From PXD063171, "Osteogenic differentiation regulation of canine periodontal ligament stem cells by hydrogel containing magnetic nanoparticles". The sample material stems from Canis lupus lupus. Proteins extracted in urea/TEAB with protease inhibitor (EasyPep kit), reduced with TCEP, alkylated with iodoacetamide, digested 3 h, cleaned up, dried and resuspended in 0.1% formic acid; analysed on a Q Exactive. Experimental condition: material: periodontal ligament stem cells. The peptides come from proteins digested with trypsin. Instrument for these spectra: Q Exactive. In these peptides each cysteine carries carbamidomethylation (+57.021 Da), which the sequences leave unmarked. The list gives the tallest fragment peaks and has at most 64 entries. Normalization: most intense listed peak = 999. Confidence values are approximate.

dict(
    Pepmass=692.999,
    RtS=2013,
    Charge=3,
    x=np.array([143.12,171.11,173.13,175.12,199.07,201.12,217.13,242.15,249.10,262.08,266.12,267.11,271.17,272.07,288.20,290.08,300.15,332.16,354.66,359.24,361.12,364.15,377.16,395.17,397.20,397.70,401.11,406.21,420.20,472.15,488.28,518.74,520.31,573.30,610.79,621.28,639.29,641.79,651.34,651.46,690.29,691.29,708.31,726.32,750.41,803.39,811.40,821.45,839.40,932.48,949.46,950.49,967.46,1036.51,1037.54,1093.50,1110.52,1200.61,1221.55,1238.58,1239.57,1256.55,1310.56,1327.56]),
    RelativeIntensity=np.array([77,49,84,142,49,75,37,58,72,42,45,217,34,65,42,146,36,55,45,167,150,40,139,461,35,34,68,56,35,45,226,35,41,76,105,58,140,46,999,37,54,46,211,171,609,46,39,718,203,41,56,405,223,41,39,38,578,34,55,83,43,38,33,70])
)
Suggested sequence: EHQPFSLQCEAVYEALR, high, 99%
Chemical formula: C91H137N25O29S | Monoisotopic mass: 2075.9735 Da | Backbone bonds with an ion: 14 of 16 | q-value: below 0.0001 | Measured neutral mass: 2075.975 Da
Fragment annotation: y(1) at 175.12; y(2) at 288.20; y(3) at 359.24; y(4) at 488.28; y(5) at 651.34; y(6) at 750.41; y(7) at 821.45; y(8) at 950.49; y(9) at 1110.52; y(10) at 1238.58; b(2) at 267.11; b(3) at 395.17; b(5) at 639.29; b(6) at 726.32; b(7) at 839.40; b(7)^2 at 420.20; b(8) at 967.46; b(11) at 1327.56; y(2)-17 at 271.17; y(8)-18 at 932.48; y(9)-17 at 1093.50; y(10)-17 at 1221.55; y(10)-18^2 at 610.79; b(2)-18 at 249.10; b(3)-18 at 377.16; b(5)-18 at 621.28; b(6)-18 at 708.31; b(6)-18^2 at 354.66; b(8)-18 at 949.46; a(7) at 811.40; int. AV-28 at 143.12; int. AV at 171.11; int. SL-28 at 173.13; int. SL at 201.12; int. LQ at 242.15; int. CE-28 at 262.08; int. HQ at 266.12; int. CE-18 at 272.07; int. CE at 290.08; int. EAV at 300.15; int. PFS at 332.16; int. CEA at 361.12; int. YEA at 364.15; int. PFSLQ at 573.30